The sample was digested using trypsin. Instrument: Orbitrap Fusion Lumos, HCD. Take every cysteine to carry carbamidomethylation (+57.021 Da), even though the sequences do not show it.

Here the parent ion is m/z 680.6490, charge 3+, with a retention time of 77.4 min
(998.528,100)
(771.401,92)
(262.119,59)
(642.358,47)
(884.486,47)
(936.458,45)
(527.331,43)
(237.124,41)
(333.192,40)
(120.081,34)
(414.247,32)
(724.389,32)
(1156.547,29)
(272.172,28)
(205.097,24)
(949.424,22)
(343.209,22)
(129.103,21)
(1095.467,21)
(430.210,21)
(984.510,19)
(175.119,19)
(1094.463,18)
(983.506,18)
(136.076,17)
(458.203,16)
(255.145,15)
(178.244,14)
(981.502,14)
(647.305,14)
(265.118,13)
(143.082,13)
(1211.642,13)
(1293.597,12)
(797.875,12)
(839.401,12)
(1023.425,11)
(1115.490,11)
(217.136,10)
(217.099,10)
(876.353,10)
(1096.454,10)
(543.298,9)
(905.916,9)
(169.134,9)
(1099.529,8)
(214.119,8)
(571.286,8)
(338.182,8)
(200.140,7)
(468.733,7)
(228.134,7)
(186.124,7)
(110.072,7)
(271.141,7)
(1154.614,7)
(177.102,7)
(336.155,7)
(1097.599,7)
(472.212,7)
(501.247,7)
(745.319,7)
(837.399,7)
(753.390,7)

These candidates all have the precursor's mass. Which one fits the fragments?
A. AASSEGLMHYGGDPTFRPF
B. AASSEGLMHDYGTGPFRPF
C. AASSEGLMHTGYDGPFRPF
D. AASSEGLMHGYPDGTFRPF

AASSEGLMHGYPDGTFRPF, choice D.

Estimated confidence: 0.99
Matched peaks:
Imm-H	110.072
Imm-F	120.081
Imm-Y	136.076
b(2)	143.082
y(8)++	468.733
y(11)++	647.305
y(6)	724.389
y(14)++	797.875
y(7)	839.401
y(16)++	905.916
y(8)	936.458
y(17)++	949.424
y(9)	1099.529
y(10)	1156.547
y(11)	1293.597